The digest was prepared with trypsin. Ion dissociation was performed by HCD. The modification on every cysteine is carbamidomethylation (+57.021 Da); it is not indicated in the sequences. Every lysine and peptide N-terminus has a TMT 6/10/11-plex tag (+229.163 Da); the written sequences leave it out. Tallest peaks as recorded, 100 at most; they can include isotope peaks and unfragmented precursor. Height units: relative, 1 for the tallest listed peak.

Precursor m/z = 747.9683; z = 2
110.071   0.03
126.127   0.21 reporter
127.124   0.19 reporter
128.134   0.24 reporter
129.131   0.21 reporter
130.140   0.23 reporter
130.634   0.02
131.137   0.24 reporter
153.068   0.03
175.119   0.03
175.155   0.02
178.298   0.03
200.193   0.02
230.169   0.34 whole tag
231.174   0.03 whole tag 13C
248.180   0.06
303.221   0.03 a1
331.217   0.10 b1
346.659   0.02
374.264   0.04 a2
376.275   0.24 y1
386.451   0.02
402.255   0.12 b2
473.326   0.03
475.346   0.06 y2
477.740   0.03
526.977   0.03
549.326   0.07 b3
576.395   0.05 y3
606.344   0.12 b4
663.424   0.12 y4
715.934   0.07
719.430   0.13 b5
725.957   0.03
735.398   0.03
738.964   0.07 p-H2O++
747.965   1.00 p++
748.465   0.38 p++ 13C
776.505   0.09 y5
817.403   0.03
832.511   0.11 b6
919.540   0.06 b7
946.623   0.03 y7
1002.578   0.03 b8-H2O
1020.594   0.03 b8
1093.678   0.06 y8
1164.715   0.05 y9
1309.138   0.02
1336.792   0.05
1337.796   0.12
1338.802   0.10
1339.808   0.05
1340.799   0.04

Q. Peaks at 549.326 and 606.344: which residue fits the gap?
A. Here the gap is 57.018, a match for glycine (G) with its residue mass of 57.021.

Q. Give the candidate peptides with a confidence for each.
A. TAFGIISTVK (confidence 0.99)